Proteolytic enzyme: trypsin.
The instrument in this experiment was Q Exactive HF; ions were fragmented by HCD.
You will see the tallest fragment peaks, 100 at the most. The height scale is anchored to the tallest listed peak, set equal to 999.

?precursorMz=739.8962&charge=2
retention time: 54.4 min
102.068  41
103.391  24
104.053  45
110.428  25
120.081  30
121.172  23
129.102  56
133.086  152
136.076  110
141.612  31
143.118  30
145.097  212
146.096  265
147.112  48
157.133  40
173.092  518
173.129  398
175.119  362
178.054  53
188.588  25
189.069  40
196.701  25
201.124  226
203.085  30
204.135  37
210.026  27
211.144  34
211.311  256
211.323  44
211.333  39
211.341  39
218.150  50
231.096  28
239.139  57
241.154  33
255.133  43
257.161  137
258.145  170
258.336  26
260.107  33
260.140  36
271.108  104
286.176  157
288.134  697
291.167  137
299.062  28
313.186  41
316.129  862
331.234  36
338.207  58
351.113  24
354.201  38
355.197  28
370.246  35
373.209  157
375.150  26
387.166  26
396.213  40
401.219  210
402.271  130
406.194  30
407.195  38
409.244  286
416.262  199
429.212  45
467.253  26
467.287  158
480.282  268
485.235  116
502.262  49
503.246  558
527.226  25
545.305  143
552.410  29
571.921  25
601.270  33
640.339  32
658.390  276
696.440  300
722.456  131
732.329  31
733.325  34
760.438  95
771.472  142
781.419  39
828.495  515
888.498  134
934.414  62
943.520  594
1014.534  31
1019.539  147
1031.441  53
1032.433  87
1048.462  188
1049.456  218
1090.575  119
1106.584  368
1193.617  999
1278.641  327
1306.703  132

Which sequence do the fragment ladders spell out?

A precursor at m/z 739.8962 with charge 2+ means a neutral mass of 1477.778 Da.

Starting from water plus a proton (19.018), the y series reads from the C-terminus:
y1 175.119: +156.101 = R
y ion 416.262: +241.143 = a gap that may be L/I + Q (this step gives no order)
y ion 545.305: +129.043 = E
y ion 658.390: +113.085 = L/I
y ion 771.472: +113.082 = L/I
y ion 828.495: +57.023 = G
y ion 943.520: +115.025 = D
y ion 1106.584: +163.064 = Y
y ion 1193.617: +87.033 = S
y ion 1306.703: +113.086 = L/I
Last y ion to whole peptide (MH+): 172.08 = a gap that may be A + T (this step gives no order)

From a start of one proton (1.007), the b ions read from the N-terminal end:
b2 173.092: +172.085 = a gap that may be A + T (this step gives no order)
b3 286.176: +113.084 = L/I
b4 373.209: +87.033 = S

Putting the steps together: {172.085}LSYDGLLE{241.143}R. This is not a full sequence. Leu and Ile weigh the same, so both are written L.

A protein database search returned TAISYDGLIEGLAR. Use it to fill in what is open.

172.085: TA, 172.085 by calculation
241.143: GLA, 241.143 by calculation
Peptide mass: 1477.778 Da (calculated).

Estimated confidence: very high
Peak labels: 136.08: imm Y, 145.10: a2, 173.09: b2, 175.12: y1, 286.18: b3, 355.20: b4-18, 373.21: b4, 416.26: y4, 545.31: y5, 658.39: y6, 771.47: y7, 828.50: y8, 943.52: y9, 1106.58: y10, 1193.62: y11, 1306.70: y12